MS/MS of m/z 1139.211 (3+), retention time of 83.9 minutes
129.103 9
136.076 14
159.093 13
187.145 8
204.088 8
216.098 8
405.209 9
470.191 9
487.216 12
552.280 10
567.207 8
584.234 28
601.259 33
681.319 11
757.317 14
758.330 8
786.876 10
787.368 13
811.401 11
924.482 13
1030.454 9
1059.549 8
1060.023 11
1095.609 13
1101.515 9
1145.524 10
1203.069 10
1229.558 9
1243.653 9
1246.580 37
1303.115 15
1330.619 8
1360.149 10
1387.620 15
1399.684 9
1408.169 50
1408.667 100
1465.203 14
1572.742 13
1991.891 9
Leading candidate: VGDSQNPLLSDGDLSTMIGKGTGAASFDEFGNSK - 90%
Modified residues: none; Protein match: Transcription initiation factor IIB (GTF2B, Q00403); Order not fixed by the main ion series: V1-Q5, P7-L8, G12-I18, G19-K20, G21-T22, G23-A25, S26-D28, G31-K34
Peak identities:
y4	405.209
y5	552.280
y6	681.319
y9	1030.454
y12	1229.558
y14	1387.620
y16	1572.742
y16^2	786.876
y23^2	1145.524
y24^2	1203.069
y25^2	1246.580
y26^2	1303.115
y28^2	1408.169
y29^2	1465.203
b5	487.216
b6	601.259
b8	811.401
b9	924.482
y28-NH3^2	1399.684
b5-NH3	470.191
b6-NH3	584.234
a2	129.103
internal SQ	216.098
y28^2+i	1408.667

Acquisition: This one is from Homo sapiens. Proteins were proteolysed with trypsin. The experiment used HCD for fragmentation.